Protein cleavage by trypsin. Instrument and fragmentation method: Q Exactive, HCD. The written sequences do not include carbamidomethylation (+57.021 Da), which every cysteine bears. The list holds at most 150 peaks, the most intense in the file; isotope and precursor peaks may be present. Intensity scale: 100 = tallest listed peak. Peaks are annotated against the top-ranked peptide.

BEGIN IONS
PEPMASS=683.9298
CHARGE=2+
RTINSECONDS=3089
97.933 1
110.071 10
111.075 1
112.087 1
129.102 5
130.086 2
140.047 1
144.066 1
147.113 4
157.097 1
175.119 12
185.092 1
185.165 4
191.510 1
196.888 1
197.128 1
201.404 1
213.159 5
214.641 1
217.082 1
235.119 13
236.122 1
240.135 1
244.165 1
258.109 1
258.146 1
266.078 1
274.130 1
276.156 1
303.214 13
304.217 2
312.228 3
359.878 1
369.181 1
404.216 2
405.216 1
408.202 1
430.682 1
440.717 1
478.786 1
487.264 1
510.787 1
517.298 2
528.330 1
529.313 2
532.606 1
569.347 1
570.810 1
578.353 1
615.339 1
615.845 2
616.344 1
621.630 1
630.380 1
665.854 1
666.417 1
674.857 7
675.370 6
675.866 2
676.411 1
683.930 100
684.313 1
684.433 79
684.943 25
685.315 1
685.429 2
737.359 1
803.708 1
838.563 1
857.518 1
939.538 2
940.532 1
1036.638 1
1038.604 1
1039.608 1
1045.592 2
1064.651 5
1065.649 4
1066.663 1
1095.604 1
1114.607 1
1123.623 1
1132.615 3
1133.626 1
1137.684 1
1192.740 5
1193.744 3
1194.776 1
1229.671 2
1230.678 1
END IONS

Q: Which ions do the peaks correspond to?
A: y1 +R 175.119 | y2 +K 303.214 | y4 +PE 529.313 | y8^2+ 478.786 | b2 +VL 213.159 | b3 +V 312.228 | b10 1064.651 | b11 +K 1192.740 | y8-NH3 939.538 | y9-NH3 1038.604 | y10-NH3 1137.684 | a2 185.165 | prec^2+ 683.930 | imm R-NH3 112.087 | y2 M+1 304.217 | prec^2+ M+1 684.433 | y9-NH3 M+1 1039.608 | b10 M+1 1065.649 | b11 M+1 1193.744

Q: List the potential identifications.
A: VLVVSIARPEKR [99%]

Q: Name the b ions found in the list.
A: b2, b3, b10 and b11.

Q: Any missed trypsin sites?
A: Uncut after K11; total 1.